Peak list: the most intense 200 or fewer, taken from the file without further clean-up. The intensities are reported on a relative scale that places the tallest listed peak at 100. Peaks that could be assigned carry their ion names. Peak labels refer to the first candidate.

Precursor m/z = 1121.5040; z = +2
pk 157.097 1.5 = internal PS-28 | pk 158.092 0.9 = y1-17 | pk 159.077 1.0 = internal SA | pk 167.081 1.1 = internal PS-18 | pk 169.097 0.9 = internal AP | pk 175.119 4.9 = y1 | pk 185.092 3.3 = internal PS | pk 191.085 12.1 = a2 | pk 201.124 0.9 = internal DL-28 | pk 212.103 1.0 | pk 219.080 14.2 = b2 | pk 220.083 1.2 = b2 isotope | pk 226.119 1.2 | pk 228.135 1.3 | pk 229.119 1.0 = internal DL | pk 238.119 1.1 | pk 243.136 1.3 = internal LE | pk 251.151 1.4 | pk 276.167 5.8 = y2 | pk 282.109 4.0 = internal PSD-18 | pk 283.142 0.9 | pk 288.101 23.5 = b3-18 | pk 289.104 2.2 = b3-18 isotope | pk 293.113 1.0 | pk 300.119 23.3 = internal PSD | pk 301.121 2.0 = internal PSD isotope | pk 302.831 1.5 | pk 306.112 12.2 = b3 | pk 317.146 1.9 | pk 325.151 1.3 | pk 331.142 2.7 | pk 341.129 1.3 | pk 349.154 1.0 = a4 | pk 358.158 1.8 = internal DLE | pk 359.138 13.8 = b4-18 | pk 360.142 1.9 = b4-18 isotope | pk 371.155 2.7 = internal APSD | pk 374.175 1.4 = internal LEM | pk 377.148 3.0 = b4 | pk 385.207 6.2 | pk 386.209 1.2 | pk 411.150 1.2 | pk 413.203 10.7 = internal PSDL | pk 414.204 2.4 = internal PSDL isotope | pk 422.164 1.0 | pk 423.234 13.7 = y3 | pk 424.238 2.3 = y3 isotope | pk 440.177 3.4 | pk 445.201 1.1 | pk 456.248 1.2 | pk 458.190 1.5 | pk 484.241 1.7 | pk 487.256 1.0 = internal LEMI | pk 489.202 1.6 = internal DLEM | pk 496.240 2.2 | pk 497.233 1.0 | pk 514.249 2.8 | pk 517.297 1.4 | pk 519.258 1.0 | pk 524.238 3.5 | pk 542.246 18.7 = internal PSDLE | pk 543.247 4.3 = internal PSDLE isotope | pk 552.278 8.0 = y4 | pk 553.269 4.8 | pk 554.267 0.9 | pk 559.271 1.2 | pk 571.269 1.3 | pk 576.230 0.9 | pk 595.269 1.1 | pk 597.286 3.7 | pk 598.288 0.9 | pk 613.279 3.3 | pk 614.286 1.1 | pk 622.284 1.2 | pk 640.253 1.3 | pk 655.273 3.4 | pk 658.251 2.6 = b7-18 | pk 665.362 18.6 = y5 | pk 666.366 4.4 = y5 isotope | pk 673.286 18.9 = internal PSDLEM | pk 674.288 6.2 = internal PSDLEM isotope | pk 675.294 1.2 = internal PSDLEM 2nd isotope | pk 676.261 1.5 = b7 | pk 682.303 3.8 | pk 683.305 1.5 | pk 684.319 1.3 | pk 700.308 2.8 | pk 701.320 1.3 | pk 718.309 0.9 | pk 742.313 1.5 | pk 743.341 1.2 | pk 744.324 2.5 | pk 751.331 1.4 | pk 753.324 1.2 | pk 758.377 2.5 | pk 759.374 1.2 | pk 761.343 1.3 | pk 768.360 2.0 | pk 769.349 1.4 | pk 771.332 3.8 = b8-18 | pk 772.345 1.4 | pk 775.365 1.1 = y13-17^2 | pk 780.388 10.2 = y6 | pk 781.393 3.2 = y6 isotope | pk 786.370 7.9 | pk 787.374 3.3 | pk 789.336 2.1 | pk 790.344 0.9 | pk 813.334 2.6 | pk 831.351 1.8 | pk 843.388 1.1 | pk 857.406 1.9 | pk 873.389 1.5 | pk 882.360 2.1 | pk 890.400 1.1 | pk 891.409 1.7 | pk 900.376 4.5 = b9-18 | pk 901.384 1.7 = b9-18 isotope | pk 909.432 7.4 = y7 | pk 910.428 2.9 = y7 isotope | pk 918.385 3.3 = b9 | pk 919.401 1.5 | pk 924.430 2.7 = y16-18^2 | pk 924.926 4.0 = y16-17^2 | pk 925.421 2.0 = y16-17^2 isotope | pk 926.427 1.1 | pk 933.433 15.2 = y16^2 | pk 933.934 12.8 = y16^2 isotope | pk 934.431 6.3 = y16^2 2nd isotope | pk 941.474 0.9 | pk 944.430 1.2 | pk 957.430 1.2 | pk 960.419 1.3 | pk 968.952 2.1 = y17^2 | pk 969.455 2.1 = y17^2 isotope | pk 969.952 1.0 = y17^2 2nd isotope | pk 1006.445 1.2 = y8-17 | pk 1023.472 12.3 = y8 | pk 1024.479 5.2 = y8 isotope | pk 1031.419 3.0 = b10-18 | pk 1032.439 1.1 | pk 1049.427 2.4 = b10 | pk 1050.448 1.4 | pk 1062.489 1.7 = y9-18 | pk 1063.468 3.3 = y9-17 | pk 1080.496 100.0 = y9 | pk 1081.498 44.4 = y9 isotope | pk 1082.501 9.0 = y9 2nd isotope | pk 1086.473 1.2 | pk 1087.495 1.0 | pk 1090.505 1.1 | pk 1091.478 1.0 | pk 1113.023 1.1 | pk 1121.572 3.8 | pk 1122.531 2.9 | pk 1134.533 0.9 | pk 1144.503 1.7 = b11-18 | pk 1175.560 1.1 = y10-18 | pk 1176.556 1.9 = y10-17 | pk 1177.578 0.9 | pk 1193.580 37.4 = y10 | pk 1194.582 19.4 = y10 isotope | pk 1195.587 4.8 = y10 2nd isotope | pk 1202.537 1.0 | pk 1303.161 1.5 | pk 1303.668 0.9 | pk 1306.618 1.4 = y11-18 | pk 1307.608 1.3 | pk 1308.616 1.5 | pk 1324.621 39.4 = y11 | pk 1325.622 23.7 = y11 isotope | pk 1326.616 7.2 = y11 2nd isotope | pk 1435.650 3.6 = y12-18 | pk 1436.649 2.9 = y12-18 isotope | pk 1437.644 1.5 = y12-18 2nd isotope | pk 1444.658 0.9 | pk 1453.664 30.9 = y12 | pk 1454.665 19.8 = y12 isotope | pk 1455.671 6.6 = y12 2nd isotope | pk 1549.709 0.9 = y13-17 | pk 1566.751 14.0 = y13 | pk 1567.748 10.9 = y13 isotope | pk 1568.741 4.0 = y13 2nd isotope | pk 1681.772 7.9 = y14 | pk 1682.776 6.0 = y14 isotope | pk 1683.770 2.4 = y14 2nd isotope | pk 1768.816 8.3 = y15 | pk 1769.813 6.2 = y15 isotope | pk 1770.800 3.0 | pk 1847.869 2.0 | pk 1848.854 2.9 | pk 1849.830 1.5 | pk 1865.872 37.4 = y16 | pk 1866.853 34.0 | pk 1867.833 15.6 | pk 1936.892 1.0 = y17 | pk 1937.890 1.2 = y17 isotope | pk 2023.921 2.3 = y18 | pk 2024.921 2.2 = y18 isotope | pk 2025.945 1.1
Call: SMSAPSDLEMIGNEDLEFTR
Assignment confidence: 99%
Theoretical neutral mass: 2240.9929 Da | Mass error: +0.2 ppm | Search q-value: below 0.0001 | Source protein: HECT domain E3 ubiquitin protein ligase 4 (Hectd4, E9Q2E4) | Species: Mus musculus | Precursor neutral mass: 2240.993 Da

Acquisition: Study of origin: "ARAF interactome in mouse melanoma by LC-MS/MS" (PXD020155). Sample organism: Mus musculus. The sample: strain: NRAS-mutated mouse melanoma cells; material: cultured melanoma cells; medium: HAM F-12 with 10% fetal bovine serum; extract: anti-ARAF immunoprecipitation, on-bead tryptic digest. The sample was digested using trypsin. Acquired on Q Exactive HF-X with HCD.